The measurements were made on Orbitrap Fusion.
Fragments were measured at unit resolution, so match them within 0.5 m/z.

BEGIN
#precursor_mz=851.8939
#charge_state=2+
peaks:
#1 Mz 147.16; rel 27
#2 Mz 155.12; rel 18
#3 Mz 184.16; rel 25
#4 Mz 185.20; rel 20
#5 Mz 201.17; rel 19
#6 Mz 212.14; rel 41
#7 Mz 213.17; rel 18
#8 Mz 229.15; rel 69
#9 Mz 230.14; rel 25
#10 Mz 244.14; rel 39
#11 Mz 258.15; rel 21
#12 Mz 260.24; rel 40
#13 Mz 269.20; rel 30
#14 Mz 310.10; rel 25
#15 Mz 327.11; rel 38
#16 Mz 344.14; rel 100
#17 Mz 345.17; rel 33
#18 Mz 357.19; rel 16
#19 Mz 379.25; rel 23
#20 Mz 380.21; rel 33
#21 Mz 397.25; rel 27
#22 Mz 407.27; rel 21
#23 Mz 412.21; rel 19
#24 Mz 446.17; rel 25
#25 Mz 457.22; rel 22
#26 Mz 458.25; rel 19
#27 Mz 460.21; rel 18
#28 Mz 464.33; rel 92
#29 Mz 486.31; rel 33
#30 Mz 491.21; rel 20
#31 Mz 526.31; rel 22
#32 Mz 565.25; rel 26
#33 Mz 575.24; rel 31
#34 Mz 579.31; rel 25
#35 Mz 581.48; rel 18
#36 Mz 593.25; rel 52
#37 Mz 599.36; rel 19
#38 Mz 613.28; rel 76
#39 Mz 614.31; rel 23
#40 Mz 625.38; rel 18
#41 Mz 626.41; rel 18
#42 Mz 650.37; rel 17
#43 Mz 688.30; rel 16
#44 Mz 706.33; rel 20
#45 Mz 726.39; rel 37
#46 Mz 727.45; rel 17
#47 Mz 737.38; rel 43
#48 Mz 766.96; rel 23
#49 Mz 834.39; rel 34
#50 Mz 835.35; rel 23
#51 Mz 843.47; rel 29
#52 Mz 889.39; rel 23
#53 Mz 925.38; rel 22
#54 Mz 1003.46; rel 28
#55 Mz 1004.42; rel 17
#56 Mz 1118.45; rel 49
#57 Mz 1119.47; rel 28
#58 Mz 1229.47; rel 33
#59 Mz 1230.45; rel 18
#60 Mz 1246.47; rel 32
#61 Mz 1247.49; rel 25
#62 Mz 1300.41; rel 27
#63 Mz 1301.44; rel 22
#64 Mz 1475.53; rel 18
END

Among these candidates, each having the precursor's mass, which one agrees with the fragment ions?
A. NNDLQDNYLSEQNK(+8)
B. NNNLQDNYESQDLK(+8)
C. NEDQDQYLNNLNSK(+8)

Answer: A

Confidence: 99%
Labelled peaks: b3 (344.14), y5 (613.28), b2 (229.15), y9 (1118.45), b2-NH3 (212.14), b3-NH3 (327.11), y6 (726.39), y3-NH3 (380.21), y10 (1246.47), y2 (269.20), y9 M+1 (1119.47), y8 (1003.46), y3 (397.25), y10 M+1 (1247.49), y7 (889.39), y5 M+1 (614.31), y3-H2O (379.25), b4 (457.22), y4 (526.31), a2 (201.17), y1 (155.12), y6 M+1 (727.45), y8 M+1 (1004.42)